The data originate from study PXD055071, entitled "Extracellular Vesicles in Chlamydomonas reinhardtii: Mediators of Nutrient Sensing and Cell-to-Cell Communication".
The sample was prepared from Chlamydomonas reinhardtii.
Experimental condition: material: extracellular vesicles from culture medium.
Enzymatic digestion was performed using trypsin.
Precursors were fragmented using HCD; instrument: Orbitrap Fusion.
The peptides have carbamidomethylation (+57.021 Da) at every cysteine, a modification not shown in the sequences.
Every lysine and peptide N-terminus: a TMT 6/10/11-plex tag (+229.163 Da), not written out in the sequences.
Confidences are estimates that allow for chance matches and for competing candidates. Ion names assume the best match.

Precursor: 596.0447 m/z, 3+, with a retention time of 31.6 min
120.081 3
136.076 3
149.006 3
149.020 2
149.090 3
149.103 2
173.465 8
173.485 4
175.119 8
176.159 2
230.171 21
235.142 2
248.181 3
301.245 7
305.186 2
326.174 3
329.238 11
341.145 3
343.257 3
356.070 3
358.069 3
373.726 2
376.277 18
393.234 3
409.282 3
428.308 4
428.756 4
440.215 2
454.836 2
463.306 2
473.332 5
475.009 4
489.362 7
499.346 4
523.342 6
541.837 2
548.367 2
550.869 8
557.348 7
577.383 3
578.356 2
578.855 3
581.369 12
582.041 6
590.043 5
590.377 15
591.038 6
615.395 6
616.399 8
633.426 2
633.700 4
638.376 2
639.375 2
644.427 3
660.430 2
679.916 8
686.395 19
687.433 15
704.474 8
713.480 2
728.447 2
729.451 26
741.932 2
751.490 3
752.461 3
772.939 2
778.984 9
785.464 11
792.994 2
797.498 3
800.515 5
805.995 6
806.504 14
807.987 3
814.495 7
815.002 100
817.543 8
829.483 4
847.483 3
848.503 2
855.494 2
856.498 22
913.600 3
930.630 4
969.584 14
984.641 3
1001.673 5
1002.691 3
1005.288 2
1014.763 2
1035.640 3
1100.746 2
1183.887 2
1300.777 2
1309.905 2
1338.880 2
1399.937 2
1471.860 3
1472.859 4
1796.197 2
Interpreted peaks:
- y1, 175.119
- tag ion, 230.171
- a1, 301.245
- b1, 329.238
- y5²⁺, 409.282
- b2, 428.308
- y8²⁺, 550.869
- b3, 557.348
- precursor-H2O³⁺, 590.043
- precursor-NH3³⁺, 590.377
- y9²⁺, 615.395
- y3-NH3, 616.399
- y3, 633.426
- y10²⁺, 679.916
- b4, 686.395
- y4-NH3, 687.433
- y11²⁺, 729.451
- b5, 785.464
- b11-H2O²⁺, 797.498
- y5-NH3, 800.515
- b11²⁺, 806.504
- y5, 817.543
- b6, 856.498
- y6-NH3, 913.600
- y6, 930.630
- b7, 969.584
- y7-NH3, 984.641
- y7, 1001.673
- y8, 1100.746
Sequences that fit:
  VVEEVALIATKR: 99%
Mods: only the fixed ones
Molecular formula: C75[13C]8H146N18[15N]2O22
Error: -0.4 ppm
Matched intensity: 43%
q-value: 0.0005
Protein: Uncharacterized protein (CHLRE_12g498250v5, A8JGK1)
Species: Chlamydomonas reinhardtii
Neutral mass: 1785.112 Da